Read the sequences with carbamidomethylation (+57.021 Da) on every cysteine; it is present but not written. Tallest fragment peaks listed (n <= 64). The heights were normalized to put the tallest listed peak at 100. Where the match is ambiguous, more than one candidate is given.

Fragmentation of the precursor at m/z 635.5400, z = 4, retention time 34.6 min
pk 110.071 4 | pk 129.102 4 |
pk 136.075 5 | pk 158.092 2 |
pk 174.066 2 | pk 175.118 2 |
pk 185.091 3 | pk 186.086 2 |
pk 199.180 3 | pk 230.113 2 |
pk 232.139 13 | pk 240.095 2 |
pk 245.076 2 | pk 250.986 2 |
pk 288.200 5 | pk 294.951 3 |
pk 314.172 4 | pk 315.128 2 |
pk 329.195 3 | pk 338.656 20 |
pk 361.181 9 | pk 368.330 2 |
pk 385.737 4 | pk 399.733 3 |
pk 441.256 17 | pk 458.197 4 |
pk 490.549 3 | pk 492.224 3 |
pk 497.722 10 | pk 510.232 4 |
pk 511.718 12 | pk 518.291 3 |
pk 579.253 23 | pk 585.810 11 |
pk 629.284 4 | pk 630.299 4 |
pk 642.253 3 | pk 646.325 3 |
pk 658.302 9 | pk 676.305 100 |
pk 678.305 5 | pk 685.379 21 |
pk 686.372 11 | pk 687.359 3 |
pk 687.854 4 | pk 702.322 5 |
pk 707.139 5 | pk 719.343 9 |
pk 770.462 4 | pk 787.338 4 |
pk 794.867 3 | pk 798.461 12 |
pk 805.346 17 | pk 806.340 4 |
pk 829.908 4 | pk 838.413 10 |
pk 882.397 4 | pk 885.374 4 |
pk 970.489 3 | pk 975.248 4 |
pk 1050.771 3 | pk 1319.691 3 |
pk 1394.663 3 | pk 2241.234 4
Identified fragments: 175.118 y1 +R | 232.139 y2 +G | 361.181 y3 +E | 492.224 y4 +M | 579.253 y5 +S | 676.305 y6 +P | 338.656 y6^2 | 805.346 y7 +E | 158.092 y1-NH3 | 787.338 y7-H2O | 458.197 y8-H2O^2 | 970.489 b8-H2O | 185.091 PS internal | 186.086 GQ internal | 245.076 DE internal | 315.128 GQE internal
Peptide matches:
1. NLRPFICSTDENTGQEPSMEGR as its M+1 isotope | strong
Modified residues: only the fixed ones | Molecular formula: C103H164N32O39S2 | Theoretical neutral mass: 2537.1275 Da | Share of listed intensity explained: 45% | Backbone bonds with an ion: 7 of 21 | Neutral mass: 2538.131 Da (M+1 peak) | Residues whose order the peaks leave open: N1-Q15

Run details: Species of origin: Homo sapiens. Fragmentation by HCD.